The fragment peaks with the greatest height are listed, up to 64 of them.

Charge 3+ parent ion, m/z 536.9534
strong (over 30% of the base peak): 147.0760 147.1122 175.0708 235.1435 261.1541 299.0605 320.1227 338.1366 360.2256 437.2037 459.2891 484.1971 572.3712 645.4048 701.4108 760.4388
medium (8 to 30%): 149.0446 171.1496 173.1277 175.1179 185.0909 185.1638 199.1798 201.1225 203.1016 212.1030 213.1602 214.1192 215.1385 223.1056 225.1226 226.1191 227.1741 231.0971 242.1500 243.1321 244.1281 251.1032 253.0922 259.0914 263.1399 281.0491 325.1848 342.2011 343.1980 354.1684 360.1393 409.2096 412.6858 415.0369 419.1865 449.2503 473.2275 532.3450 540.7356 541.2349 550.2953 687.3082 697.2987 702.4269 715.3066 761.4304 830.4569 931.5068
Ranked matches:
1) SSYVLQTEELVVNK | 99%
Modified residues: none
Error: -1.4 ppm
Backbone bonds with an ion: 12 of 13
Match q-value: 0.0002
Protein match: Semenogelin-2 (SEMG2, Q02383)
Species: Homo sapiens
Measured neutral mass: 1607.838 Da
Cleavage: one end was not made by the enzyme
Fragment annotation: 147.0760 [a2]; 147.1122 [y1]; 175.0708 [b2]; 185.1638 [int. VL-28]; 203.1016 [int. TE-28]; 213.1602 [int. VL]; 214.1192 [int. VN]; 215.1385 [int. EL-28]; 223.1056 [int. SY-28]; 225.1226 [int. EL-18]; 231.0971 [int. TE]; 235.1435 [int. YV-28]; 242.1500 [int. LQ]; 243.1321 [int. EL]; 244.1281 [y2-17]; 251.1032 [int. SY]; 259.0914 [int. EE]; 261.1541 [y2]; 263.1399 [int. YV]; 320.1227 [b3-18]; 338.1366 [b3]; 342.2011 [y6-18^2]; 343.1980 [y3-17]; 360.1393 [int. TEE]; 360.2256 [y3]; 409.2096 [a4]; 419.1865 [b4-18]; 437.2037 [b4]; 459.2891 [y4]; 550.2953 [b5]; 572.3712 [y5]; 701.4108 [y6]; 830.4569 [y7]; 931.5068 [y8]

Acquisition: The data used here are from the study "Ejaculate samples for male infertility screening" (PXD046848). Sampled organism(s): Homo sapiens. Conditions of this sample: material: whole ejaculate; clinical group: healthy normozoospermic fertile. Digestion of the proteins employed trypsin. Tandem mass spectra were obtained on Q Exactive HF.